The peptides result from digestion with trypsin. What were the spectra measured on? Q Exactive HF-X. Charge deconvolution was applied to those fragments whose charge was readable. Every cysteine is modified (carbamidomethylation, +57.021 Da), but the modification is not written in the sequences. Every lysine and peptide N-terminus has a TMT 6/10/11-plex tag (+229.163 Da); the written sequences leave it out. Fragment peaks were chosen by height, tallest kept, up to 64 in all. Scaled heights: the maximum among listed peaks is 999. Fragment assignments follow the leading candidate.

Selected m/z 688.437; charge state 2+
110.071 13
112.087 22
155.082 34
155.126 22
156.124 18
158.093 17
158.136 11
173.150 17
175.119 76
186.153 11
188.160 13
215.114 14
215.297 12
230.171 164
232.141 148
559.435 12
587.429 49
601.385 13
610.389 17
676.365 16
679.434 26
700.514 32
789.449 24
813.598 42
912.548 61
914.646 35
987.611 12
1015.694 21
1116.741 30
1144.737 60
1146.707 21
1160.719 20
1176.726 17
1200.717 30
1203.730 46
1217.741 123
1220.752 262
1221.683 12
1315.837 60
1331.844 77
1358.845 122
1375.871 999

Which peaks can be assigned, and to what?
175.119 = y1 +R, 232.141 = y2 +G, 676.365 = y6, 789.449 = y7 +I, 587.429 = b1 +K, 700.514 = b2 +I, 813.598 = b3 +L, 914.646 = b4 +T, 1015.694 = b5 +T, 1144.737 = b6 +E, 601.385 = b7²⁺ +G, 158.093 = y1-NH3, 215.114 = y2-NH3, 559.435 = a1, 1116.741 = a6, 679.434 = precursor-H2O²⁺, 1375.871 = precursor, 112.087 = imm(R-NH3), 230.171 = tag ion

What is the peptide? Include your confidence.
KILTTEGR, 99%

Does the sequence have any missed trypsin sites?
1, on the C-terminal side of K1.

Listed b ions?
b1, b2, b3, b4, b5, b6 and b7.

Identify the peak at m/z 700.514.
The peak at m/z 700.514 is b2: the first 2 residues (KI), charge 1+.